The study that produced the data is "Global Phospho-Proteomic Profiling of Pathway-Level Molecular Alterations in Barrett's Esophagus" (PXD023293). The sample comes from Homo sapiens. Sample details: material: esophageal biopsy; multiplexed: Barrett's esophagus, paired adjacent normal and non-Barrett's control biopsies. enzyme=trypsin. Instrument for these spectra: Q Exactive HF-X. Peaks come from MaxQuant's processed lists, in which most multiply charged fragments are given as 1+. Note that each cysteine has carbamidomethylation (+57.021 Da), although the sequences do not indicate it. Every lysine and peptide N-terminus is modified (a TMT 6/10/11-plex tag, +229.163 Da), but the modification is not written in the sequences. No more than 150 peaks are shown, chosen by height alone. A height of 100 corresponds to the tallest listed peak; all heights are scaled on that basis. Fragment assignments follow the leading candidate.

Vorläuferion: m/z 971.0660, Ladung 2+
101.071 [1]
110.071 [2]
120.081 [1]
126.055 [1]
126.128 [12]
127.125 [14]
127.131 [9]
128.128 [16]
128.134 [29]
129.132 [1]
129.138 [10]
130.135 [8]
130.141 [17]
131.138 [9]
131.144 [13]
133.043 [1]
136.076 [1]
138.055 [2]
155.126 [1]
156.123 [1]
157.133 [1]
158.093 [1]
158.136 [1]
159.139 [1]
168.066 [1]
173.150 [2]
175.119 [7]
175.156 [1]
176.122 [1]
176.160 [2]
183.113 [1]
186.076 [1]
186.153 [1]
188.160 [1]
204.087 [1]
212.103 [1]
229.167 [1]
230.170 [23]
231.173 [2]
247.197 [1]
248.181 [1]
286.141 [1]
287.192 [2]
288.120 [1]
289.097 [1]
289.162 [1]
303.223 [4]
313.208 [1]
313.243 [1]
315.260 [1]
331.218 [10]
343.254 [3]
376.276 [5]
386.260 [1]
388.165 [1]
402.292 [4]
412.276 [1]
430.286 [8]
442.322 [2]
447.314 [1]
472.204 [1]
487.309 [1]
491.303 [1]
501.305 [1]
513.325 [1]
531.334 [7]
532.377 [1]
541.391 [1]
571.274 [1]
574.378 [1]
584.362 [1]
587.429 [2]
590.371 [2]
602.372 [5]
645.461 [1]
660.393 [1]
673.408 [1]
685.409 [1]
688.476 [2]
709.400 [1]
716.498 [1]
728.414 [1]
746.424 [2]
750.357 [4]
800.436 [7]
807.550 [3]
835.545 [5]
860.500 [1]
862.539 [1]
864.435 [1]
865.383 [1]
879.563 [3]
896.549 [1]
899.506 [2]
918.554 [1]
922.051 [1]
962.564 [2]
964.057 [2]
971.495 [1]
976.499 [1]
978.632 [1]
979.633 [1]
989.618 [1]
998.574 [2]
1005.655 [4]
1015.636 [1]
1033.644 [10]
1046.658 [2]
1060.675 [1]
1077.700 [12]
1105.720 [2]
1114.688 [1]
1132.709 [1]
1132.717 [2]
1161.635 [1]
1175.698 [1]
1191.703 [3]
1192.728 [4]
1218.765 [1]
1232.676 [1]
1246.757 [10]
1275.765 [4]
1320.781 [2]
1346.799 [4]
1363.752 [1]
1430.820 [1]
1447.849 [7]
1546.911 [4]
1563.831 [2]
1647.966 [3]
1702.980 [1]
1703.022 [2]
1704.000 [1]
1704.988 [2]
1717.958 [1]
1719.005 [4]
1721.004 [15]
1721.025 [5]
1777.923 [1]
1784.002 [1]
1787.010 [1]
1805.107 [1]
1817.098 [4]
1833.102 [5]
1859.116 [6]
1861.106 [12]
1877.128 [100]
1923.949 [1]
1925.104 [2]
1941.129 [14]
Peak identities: 175.119 -> y1 | 532.377 -> y2 | 645.461 -> y3 | 716.498 -> y4 | 879.563 -> y5 | 978.632 -> y6 | 1077.700 -> y7 | 1192.728 -> y8 | 331.218 -> b1 | 430.286 -> b2 | 531.334 -> b3 | 602.372 -> b4 | 864.435 -> b6 | 158.093 -> y1-17 | 862.539 -> y5-17 | 1060.675 -> y7-17 | 1175.698 -> y8-17 | 1275.765 -> y9-64 | 1346.799 -> y10-64 | 1447.849 -> y11-64 | 1546.911 -> y12-64 | 412.276 -> b2-18 | 513.325 -> b3-18 | 584.362 -> b4-18 | 685.409 -> b5-64 | 800.436 -> b6-64 | 899.506 -> b7-64 | 998.574 -> b8-64 | 1161.635 -> b9-64 | 1232.676 -> b10-64 | 1703.022 -> b12-64 | 303.223 -> a1 | 402.292 -> a2 | 574.378 -> a4 | 1941.129 -> prec | 136.076 -> imm(Y) | 230.170 -> whole tag | 126.128 -> reporter | 127.125 -> reporter | 127.131 -> reporter | 128.128 -> reporter | 128.134 -> reporter | 129.132 -> reporter | 129.138 -> reporter | 130.135 -> reporter | 130.141 -> reporter | 131.138 -> reporter | 131.144 -> reporter | 176.122 -> y1 isotope | 231.173 -> whole tag isotope
Suggested sequence: TVTAM[+15.9949]DVVYALKR (confidence 0.99)
Chemical formula: C81[13C]8H151N19[15N]2O24S | Intensity explained: 50% | Bond coverage: 12 of 12 | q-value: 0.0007 | Protein match: Histone H4 (H4C1, P62805) | Protein positions: 81-93 | Order not shown by the fragments: none